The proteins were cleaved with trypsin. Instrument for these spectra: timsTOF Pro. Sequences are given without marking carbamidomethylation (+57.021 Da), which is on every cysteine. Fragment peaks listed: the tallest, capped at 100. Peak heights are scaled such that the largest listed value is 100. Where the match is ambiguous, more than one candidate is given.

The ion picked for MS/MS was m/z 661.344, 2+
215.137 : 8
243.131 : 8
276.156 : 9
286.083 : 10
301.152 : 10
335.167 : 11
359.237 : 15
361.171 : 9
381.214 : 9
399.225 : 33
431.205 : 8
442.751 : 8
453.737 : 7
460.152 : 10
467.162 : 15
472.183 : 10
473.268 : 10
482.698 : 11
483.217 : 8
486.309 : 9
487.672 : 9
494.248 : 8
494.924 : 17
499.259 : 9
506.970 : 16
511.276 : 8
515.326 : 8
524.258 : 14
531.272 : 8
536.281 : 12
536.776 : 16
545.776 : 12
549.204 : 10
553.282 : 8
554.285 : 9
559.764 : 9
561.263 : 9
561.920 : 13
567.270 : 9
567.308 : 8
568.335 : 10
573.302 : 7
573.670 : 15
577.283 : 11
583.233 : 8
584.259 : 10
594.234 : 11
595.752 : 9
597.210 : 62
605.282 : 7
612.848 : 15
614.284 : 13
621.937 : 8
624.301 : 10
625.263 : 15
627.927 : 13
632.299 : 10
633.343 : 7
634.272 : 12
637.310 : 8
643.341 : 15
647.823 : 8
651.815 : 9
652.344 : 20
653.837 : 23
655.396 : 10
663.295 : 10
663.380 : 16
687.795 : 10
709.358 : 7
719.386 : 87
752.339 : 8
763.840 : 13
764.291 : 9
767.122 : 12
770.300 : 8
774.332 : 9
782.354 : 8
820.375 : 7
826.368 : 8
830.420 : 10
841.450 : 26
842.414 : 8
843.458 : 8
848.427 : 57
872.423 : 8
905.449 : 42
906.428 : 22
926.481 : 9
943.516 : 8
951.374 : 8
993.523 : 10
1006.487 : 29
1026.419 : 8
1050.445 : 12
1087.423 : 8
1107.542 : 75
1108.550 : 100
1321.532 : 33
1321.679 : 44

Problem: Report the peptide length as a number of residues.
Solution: Residue count: 13.

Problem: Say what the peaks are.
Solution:
359.237: y3
719.386: y7
848.427: y8
905.449: y9
1006.487: y10
1107.542: y11
554.285: y11++
215.137: b2
830.420: y8-H2O
841.450: y9-CH4SO
399.225: b4-H2O
652.344: prec-H2O++
1321.679: prec
1108.550: y11 M+1

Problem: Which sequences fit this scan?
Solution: TITTGEGGM[Oxidation]VLAR (confidence 0.99)